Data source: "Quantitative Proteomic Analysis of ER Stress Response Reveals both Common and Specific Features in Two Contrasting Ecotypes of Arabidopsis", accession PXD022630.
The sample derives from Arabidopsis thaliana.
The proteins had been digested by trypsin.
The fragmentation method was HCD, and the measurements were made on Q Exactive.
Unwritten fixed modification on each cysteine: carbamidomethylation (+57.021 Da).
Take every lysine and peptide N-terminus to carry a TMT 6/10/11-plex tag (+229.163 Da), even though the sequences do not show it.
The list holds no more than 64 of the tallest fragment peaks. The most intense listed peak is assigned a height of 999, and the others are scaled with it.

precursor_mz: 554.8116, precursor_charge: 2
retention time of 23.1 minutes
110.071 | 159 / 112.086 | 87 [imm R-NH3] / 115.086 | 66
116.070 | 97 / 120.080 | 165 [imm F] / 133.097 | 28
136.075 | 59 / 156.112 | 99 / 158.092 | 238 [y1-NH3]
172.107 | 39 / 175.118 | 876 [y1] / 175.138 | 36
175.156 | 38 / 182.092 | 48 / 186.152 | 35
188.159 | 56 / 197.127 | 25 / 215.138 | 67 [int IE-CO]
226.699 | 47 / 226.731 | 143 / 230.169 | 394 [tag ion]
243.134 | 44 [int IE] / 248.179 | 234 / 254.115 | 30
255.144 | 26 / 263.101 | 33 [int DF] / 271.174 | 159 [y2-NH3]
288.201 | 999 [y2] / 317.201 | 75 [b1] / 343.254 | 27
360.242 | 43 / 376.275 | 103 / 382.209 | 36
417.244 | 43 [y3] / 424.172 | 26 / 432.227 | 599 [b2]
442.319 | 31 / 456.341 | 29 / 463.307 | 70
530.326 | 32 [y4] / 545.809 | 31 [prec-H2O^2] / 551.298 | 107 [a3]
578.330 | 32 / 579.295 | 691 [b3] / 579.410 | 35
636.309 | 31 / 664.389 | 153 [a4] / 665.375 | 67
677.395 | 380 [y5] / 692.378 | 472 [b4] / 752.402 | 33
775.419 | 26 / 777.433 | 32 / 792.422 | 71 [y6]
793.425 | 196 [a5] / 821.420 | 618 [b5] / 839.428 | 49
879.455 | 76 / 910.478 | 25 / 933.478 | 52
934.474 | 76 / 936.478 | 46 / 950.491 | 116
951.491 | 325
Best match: SDFIEIR - 99%
Modified residues: only the fixed ones
Formula: C47[13C]4H82N11[15N]O15
Calculated mass: 1107.6127 Da
Matched intensity: 71%
Order taken from the database: none